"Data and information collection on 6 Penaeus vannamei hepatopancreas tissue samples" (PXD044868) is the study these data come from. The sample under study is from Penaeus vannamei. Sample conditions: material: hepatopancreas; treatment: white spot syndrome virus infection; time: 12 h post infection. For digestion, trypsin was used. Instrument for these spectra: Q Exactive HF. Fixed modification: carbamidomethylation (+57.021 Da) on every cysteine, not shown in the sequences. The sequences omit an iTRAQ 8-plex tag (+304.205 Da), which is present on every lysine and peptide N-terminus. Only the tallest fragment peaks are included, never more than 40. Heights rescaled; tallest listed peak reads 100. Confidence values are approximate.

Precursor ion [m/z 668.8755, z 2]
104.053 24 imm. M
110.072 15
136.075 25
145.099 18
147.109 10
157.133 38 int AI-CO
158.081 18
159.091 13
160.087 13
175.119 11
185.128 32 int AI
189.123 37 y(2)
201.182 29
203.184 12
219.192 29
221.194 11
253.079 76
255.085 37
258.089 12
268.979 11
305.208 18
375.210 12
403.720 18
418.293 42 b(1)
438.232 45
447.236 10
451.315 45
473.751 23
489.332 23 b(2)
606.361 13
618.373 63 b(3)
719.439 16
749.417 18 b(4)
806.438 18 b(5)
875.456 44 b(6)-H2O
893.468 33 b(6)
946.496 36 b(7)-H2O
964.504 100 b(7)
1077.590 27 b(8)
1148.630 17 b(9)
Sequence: LAEMGSAIALG (prob. 0.99)
Monoisotopic mass: 1335.7375 Da
Intensity explained: 51%
Cleavages seen: 9 of 10
Observed mass: 1335.736 Da
Cleavage: one end was not made by the enzyme